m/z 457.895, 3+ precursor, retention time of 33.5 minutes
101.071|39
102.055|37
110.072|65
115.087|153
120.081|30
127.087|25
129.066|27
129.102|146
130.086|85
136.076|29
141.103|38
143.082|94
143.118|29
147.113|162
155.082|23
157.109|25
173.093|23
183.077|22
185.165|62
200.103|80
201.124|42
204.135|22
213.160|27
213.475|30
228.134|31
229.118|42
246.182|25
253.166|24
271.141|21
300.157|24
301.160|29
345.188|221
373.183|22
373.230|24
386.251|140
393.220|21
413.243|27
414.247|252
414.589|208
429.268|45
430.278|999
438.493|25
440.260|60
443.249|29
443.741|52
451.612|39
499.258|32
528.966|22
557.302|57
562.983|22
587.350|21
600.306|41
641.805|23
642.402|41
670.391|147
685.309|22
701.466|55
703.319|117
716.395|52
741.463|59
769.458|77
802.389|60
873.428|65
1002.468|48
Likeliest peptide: AAGAVEAVCTGHTGK
How sure: 99%
Monoisotopic mass: 1370.6612 Da
Explained intensity: 26%
Bond coverage: 9 of 14
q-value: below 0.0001
From protein: Serine/threonine-protein phosphatase 6 regulatory subunit 2 (Ppp6r2, Q8R3Q2)
Location: 804-818
Neutral mass: 1370.663 Da
Residues the ladder does not order: E6-A7, T10-T13
Explained peaks:
| m/z | ion |
|---|---|
| 102.055 | Imm-E |
| 110.072 | Imm-H |
| 115.087 | a2 |
| 129.102 | y1-H2O |
| 130.086 | y1-NH3 |
| 143.082 | b2 |
| 147.113 | y1 |
| 200.103 | b3 |
| 204.135 | y2 |
| 228.134 | int(GAV) |
| 271.141 | b4 |
| 300.157 | int(AVE) |
| 600.306 | y6 |
| 685.309 | y7-H2O |
| 703.319 | y7 |
| 802.389 | y8 |
| 1002.468 | y10 |

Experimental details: Sample organism: Mus musculus. Recorded for this sample: strain: C57BL/10J; extract: SDS lysate, MED FASP LysC and trypsin digest. The digesting enzyme was trypsin. Run on Q Exactive HF, fragmented with HCD.